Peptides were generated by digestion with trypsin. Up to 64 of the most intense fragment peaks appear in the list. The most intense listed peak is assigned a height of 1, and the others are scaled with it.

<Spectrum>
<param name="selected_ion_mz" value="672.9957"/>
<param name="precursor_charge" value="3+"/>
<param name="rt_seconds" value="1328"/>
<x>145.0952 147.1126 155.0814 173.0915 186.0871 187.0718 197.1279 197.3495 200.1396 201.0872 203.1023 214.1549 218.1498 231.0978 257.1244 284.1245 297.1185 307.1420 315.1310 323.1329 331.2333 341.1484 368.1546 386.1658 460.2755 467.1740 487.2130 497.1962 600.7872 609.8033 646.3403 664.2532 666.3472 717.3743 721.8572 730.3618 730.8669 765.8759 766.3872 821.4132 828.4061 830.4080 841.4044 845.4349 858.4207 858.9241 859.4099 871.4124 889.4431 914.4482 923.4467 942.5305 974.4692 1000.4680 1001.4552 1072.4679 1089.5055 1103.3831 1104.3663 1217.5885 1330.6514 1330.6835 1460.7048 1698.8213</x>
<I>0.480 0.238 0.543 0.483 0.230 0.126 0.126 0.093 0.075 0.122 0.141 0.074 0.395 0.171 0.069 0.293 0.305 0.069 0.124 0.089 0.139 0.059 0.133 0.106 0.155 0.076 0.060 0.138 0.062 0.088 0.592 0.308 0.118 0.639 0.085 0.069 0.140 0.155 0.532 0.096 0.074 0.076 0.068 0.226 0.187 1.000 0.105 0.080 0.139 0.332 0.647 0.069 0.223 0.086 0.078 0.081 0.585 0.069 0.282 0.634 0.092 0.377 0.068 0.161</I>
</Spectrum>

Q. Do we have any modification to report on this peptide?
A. No modification to report.

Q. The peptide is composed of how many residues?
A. The peptide has 19 residues.

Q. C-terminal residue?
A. K, lysine.

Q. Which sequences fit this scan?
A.
#1 ATEGQAELKDEQAGEEIAK, 0.99

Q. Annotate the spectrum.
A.
m/z 147.1126: y1
m/z 218.1498: y2
m/z 331.2333: y3
m/z 460.2755: y4
m/z 646.3403: y6
m/z 717.3743: y7
m/z 845.4349: y8
m/z 974.4692: y9
m/z 1089.5055: y10
m/z 1217.5885: y11
m/z 1330.6835: y12
m/z 730.3618: y13^2+
m/z 765.8759: y14^2+
m/z 858.4207: y16^2+
m/z 173.0915: b2
m/z 487.2130: b5
m/z 200.1396: y2-H2O
m/z 828.4061: y8-NH3
m/z 1072.4679: y10-NH3
m/z 600.7872: y11-NH3^2+
m/z 721.8572: y13-NH3^2+
m/z 1698.8213: y16-NH3
m/z 155.0814: b2-H2O
m/z 284.1245: b3-H2O
m/z 341.1484: b4-H2O
m/z 145.0952: a2
m/z 186.0871: internal-GQ
m/z 187.0718: internal-EG
m/z 201.0872: internal-AE
m/z 203.1023: internal-TE-CO
m/z 231.0978: internal-TE
m/z 257.1244: internal-GQA
m/z 297.1185: internal-EGQ-H2O
m/z 315.1310: internal-EGQ
m/z 386.1658: internal-EGQA

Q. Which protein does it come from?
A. Hyaluronan/mRNA-binding protein domain-containing protein (SMACR_05296, A0A8S8ZNC7), residues 133 to 151.

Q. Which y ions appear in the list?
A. y1, y2, y3, y4, y6, y7, y8, y9, y10, y11, y12, y13, y14 and y16.